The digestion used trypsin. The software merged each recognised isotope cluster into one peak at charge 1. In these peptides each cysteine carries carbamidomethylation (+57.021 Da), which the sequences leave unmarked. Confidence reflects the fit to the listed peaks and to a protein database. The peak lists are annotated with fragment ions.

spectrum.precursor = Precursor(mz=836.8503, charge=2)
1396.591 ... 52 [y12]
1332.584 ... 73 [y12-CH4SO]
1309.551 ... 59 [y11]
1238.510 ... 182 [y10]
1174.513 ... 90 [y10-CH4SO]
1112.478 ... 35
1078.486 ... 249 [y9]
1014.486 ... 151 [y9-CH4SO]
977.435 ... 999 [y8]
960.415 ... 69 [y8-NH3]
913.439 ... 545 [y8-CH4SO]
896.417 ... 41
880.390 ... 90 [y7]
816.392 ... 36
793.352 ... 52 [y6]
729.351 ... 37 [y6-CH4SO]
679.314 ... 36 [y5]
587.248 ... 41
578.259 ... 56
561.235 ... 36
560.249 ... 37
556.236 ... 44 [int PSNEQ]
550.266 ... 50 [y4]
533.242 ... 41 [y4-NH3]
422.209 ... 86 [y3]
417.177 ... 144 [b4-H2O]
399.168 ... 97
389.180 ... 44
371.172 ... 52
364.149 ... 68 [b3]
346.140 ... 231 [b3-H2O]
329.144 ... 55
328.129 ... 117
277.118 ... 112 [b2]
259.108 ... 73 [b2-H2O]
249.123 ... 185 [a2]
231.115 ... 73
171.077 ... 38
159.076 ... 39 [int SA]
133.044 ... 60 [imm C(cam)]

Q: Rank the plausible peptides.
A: EFSACTPSNEQM[+15.9949]QK, probability 99%